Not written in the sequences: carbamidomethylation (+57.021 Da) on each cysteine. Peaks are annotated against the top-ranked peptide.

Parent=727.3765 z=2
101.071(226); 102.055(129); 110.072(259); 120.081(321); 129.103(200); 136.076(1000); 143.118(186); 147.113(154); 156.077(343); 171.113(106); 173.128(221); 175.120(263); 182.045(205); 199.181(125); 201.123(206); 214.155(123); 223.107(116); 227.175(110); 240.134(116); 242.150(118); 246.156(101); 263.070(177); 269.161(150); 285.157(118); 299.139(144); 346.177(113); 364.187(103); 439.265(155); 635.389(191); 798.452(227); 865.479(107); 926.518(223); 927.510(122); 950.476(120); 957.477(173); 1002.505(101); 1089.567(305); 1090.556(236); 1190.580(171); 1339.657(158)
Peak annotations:
175.120 y1 +R
246.156 y2 +A
635.389 y5 +YLI
798.452 y6 +Y
926.518 y7 +Q
1089.567 y8 +Y
1339.657 y10 +SY
201.123 b2 +IS
364.187 b3 +Y
346.177 b3-H2O
1190.580 b9-NH3
173.128 a2
199.181 LI-CO internal
227.175 LI internal
101.071 imm Q
136.076 imm Y
Proposed peptide: ISYYQYYLIAR picked at isotope +1 - 0.60 / ISYYQ(deam)YYLIAR - 0.25
A deamidated peptide is hard to tell from a heavier isotope of the unmodified one.
Neutral mass: 1452.738 Da (M+1 peak)

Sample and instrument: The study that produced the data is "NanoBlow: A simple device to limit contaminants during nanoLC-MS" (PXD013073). The sample originates from Mus musculus. Experimental condition: material: brain tryptic digest; dose: 100 ng peptide injected. Digestion protease: trypsin. Instrument and fragmentation method: Q Exactive, HCD.